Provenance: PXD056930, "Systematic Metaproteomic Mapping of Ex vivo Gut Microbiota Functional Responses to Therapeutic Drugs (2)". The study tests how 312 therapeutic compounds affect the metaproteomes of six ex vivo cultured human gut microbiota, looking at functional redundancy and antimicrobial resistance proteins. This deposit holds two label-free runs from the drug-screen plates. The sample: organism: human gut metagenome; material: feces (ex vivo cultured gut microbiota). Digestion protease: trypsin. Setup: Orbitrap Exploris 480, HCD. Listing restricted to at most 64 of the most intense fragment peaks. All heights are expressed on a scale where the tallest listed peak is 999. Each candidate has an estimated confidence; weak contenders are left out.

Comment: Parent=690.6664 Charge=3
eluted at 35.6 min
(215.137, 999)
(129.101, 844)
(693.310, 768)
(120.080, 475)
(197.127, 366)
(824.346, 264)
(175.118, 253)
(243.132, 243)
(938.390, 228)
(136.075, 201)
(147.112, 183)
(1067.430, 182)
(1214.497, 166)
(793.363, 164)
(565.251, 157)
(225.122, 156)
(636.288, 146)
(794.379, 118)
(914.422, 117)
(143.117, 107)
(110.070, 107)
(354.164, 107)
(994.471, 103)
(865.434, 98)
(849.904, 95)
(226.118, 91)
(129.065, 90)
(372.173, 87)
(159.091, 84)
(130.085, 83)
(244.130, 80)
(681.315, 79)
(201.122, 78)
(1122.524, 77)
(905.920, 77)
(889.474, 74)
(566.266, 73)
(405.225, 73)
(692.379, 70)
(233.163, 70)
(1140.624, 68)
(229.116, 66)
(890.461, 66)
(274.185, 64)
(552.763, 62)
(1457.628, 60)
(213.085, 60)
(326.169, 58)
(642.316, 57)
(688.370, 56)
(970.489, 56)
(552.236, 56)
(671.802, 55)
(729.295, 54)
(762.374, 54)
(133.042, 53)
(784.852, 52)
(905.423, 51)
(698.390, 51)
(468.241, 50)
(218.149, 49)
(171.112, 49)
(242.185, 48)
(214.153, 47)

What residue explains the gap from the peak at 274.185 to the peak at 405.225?
Gap of 131.040 observed, consistent with residue mass 131.040 for methionine (M).

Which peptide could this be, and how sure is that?
EIELKDKFENMGAC[+57.0215]MVR, high, 99%

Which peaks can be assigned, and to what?
a2 at 215.137 | y6 at 693.310 | immonium F at 120.080 | y7 at 824.346 | y1 at 175.118 | b2 at 243.132 | y8 at 938.390 | y9 at 1067.430 | y10 at 1214.497 | y13++ at 793.363 | y4 at 565.251 | b2-H2O at 225.122 | y5 at 636.288 | y15++ at 914.422 | b3-H2O at 354.164 | y14++ at 849.904 | GA internal at 129.065 | b3 at 372.173 | y15-NH3++ at 905.920 | y3 at 405.225 | y2 at 274.185 | y12 at 1457.628 | y11++ at 671.802 | immonium C(cam) at 133.042 | y13-NH3++ at 784.852 | y15-H2O++ at 905.423 | LK internal at 242.185